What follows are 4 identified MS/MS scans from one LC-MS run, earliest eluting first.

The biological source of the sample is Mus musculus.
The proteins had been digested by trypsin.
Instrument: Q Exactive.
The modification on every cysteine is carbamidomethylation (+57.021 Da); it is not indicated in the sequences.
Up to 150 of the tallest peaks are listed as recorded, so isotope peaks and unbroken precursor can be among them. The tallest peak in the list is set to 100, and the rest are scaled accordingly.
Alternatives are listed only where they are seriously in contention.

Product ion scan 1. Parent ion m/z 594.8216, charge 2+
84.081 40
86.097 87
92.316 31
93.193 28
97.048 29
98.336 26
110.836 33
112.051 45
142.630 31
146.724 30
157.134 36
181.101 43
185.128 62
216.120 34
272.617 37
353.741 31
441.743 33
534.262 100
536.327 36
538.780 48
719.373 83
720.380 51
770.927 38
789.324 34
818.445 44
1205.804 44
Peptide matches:
1. LAADVGKGSSQR (90%)
Elemental formula: C48H85N17O18
Peak assignments:
ion	m/z
y5	534.26
y7	719.37
y8	818.45
b2	185.13
a2	157.13
imm K-NH3	84.08
imm L/I	86.10
y7 M+1	720.38

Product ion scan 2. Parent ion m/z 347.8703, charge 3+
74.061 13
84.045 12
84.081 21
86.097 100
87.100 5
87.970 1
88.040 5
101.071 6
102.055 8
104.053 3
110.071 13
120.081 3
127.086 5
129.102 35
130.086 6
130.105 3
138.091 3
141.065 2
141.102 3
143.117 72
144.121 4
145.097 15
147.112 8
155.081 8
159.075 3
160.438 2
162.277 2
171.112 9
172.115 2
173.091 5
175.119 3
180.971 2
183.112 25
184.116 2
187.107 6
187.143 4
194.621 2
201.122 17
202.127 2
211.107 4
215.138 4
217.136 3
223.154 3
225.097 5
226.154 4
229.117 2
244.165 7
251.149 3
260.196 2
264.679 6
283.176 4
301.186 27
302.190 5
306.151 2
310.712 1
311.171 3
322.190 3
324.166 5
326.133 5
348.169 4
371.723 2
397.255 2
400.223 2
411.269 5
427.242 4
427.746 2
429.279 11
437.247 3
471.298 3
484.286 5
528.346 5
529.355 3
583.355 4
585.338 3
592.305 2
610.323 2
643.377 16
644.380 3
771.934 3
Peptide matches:
1. GLEVDVKGPK (99%)
Elemental formula: C46H80N12O15
Peak assignments:
ion	m/z
y1	147.11
y1 2+	74.06
y2	244.17
y3	301.19
y4	429.28
y5	528.35
y5 2+	264.68
y6	643.38
y6 2+	322.19
y7 2+	371.72
b2	171.11
y1-H2O	129.10
y1-NH3	130.09
y2-H2O	226.15
y3-H2O	283.18
y4-H2O	411.27
y8-H2O 2+	427.24
a2	143.12
internal GP-CO	127.09
internal GP	155.08
internal EV-CO	201.12
internal EV-H2O	211.11
internal EV	229.12
imm E-H2O	84.05
imm K-NH3	84.08
imm L/I	86.10
imm D	88.04
imm E	102.06
imm L/I M+1	87.10
y1-H2O M+1	130.11
a2 M+1	144.12
b2 M+1	172.12
internal EV-CO M+1	202.13
y3 M+1	302.19
y8-H2O 2+ M+1	427.75
y6 M+1	644.38

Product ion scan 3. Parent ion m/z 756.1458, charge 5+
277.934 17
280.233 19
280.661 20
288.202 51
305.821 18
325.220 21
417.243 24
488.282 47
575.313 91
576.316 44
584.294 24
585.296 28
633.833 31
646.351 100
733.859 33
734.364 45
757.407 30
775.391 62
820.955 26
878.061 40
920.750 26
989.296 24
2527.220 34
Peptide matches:
1. AELKTAMSTPHVAEPAENEHDEQDENGAEASAELR (90%)
Elemental formula: C154H242N46O63S
Peak assignments:
ion	m/z
y2	288.20
y3	417.24
y4	488.28
y5	575.31
y6	646.35
y7	775.39
b11 2+	584.29
b12 2+	633.83
b14 2+	733.86
b25 3+	920.75
y5 M+1	576.32
b14 2+ M+1	734.36

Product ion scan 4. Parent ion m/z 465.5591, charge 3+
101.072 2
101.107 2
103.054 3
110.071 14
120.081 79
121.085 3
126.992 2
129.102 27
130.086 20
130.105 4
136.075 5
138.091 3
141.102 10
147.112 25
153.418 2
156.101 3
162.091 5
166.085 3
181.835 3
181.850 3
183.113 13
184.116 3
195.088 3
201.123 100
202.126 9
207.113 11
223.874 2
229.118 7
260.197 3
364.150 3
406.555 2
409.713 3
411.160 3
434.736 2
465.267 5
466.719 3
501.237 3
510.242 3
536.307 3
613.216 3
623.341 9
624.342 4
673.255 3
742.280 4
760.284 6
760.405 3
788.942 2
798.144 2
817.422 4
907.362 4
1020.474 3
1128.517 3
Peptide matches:
1. DLFSDGHSEFLK (99%)
Elemental formula: C63H91N15O21
Peak assignments:
ion	m/z
y1	147.11
y2	260.20
y4	536.31
y5	623.34
y6	760.41
y7	817.42
y9 2+	510.24
b2	229.12
y1-H2O	129.10
y1-NH3	130.09
y9-H2O 2+	501.24
a2	201.12
internal GH	195.09
internal SEF	364.15
internal GHSE	411.16
imm K	101.11
imm H	110.07
imm F	120.08
imm F M+1	121.09
y1-H2O M+1	130.11
a2 M+1	202.13
y5 M+1	624.34